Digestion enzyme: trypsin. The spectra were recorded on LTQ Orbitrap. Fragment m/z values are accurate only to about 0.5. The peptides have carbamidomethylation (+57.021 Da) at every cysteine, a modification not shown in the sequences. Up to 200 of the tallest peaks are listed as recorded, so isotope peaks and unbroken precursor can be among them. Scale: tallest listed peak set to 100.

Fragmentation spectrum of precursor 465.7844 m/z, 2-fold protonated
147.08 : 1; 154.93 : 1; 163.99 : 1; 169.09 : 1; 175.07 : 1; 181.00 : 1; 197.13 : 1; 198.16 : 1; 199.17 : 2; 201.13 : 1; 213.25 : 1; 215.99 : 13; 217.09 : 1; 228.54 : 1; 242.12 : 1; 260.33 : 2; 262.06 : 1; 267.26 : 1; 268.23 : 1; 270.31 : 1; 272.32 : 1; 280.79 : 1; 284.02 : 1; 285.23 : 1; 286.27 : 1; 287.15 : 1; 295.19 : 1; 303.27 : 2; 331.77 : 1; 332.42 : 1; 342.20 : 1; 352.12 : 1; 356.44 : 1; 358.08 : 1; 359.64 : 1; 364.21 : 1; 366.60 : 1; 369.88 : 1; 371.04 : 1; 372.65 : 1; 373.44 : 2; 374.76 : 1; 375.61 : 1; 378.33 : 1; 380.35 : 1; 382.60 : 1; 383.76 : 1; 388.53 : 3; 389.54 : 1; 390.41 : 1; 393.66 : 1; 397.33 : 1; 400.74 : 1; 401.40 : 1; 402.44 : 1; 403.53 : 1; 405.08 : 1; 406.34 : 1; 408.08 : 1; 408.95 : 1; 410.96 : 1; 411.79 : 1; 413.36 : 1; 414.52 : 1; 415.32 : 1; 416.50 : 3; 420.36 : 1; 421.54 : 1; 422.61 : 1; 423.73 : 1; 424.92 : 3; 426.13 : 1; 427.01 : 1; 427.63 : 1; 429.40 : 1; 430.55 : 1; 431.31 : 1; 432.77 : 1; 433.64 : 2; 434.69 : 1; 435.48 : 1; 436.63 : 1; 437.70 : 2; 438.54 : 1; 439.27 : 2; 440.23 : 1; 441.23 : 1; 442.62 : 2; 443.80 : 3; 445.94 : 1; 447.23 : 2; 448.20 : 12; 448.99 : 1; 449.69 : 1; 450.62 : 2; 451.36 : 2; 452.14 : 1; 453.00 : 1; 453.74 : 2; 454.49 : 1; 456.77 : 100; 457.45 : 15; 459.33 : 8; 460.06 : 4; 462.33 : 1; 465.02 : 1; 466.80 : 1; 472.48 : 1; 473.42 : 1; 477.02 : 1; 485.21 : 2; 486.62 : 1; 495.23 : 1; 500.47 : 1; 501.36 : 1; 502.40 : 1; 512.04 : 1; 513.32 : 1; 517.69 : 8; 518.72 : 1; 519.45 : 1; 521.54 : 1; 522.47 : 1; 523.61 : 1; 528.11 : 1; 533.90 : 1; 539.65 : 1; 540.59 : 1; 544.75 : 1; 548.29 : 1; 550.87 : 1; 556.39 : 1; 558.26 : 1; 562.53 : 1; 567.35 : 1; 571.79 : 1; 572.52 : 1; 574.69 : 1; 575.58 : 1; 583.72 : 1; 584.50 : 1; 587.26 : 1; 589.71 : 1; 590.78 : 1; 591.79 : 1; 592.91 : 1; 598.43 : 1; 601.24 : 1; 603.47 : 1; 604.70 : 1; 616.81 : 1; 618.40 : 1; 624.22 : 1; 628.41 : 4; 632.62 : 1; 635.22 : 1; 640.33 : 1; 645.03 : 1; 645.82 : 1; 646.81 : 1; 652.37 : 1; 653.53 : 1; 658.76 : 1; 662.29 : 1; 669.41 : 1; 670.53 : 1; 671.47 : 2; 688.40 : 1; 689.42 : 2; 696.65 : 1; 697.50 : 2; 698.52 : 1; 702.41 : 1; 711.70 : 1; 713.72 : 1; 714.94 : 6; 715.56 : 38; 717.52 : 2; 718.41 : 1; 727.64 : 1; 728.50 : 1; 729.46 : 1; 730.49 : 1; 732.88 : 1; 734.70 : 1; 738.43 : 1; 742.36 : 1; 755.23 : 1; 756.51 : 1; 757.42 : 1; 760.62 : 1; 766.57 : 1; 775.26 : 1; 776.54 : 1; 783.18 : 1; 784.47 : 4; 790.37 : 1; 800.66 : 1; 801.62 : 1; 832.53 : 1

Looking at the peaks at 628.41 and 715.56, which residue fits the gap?
Gap 87.15: serine (S), residue mass 87.03.

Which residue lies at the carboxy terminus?
Lysine [K].

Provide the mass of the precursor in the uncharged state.
The calculation (m/z − 1.00728) × 2 returns 929.554 Da.

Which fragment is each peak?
{"456.77": "p-H2O 2+", "715.56": "y7", "215.99": "b2", "459.33": "b5", "628.41": "y6", "784.47": "b8"}

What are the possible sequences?
SQSGVVIIK
P(correct): 99%

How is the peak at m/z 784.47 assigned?
The annotation at m/z 784.47 is b8, which stands for the first 8 residues (SQSGVVII), charge 1+.

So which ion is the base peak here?
m/z 456.77 is assigned as p-H2O 2+, that is, the whole peptide after loss of water.

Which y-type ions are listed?
y6 and y7.